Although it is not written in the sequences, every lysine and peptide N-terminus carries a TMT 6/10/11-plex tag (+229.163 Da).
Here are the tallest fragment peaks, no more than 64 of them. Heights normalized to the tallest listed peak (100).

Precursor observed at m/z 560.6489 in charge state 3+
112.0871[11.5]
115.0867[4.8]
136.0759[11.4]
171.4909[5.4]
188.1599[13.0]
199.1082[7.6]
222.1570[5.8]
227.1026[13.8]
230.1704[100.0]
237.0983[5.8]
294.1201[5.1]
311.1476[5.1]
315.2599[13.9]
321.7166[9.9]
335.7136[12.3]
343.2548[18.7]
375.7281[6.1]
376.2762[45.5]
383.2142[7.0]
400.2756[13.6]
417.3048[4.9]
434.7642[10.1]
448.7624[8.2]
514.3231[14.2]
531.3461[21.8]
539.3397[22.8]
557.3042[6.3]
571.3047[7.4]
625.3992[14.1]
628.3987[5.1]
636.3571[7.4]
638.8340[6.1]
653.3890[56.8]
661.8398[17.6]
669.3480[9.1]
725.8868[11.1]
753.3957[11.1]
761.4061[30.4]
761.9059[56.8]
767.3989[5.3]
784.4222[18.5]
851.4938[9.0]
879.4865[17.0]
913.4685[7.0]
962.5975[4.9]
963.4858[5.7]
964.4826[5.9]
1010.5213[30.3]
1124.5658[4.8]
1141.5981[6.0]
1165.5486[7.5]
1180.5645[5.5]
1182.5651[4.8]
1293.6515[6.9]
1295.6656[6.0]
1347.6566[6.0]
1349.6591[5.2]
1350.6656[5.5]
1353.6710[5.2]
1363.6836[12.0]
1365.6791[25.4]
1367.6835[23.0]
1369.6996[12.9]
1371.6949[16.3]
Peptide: LGNRPEMNYK (99%)
Chemical formula: C68[13C]8H124N18[15N]2O20S; Calculated monoisotopic mass: 1678.9231 Da; Error: +1.1 ppm; Share of listed intensity explained: 50%; Bonds covered: 9 of 9; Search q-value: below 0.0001; Protein: Phosphorylated adapter RNA export protein (PHAX, Q9H814); Protein positions: 207-216; Residues whose order the peaks leave open: none
Assigned peaks:
- imm R-17, 112.09
- imm Y, 136.08
- whole tag, 230.17
- a1, 315.26
- b4^2, 335.71
- b1, 343.25
- b5-17^2, 375.73
- y1, 376.28
- b2, 400.28
- b6^2, 448.76
- b3, 514.32
- y2, 539.34
- b8^2, 571.30
- y3-17, 636.36
- y3, 653.39
- y9^2, 669.35
- y4-17, 767.40
- y4, 784.42
- b6-17, 879.49
- y5, 913.47
- y6, 1010.52
- b8-17, 1124.57
- b8, 1141.60

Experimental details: The sample analysed here came from Homo sapiens. The sample: strain: HUDEP2; material: cells; mixed conditions: wild type and HBB knockout. The digest was prepared with trypsin. Fragment spectra were generated by HCD and measured on LTQ Orbitrap.